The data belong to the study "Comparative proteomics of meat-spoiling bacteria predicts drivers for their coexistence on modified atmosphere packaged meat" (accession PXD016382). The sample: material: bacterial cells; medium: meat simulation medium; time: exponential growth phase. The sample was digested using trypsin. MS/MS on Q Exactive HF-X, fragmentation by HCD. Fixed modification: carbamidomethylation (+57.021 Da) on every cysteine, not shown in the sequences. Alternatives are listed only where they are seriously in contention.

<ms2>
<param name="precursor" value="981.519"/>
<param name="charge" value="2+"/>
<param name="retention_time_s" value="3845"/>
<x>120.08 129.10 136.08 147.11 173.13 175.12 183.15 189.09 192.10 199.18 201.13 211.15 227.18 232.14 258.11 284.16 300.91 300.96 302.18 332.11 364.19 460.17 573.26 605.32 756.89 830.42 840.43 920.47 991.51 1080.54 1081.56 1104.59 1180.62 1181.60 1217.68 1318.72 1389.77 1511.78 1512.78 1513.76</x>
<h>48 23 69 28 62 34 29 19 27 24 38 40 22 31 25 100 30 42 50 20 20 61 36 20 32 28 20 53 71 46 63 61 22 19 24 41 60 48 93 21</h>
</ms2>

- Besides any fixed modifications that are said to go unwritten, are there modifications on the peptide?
  None.

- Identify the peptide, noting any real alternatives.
  SDEQIATLLASLDETDLK, 99%

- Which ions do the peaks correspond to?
  129.10: y(1)-H2O; 147.11: y(1); 332.11: b(3); 460.17: b(4); 573.26: b(5); 605.32: y(5); 920.47: y(8); 991.51: y(9); 1104.59: y(10); 1217.68: y(11); 1318.72: y(12); 1389.77: y(13)

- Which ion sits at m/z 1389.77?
  The m/z 1389.77 peak is y(13), meaning the last 13 residues (ATLLASLDETDLK), charge 1+.

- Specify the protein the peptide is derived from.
  MarR family transcriptional regulator (CNY62_00470, A0A291BUR8, Brochothrix thermosphacta), residues 106 to 123; the same sequence is also encoded elsewhere (other genes: 1).

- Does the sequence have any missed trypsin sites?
  None were missed.

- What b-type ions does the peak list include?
  b3, b4 and b5.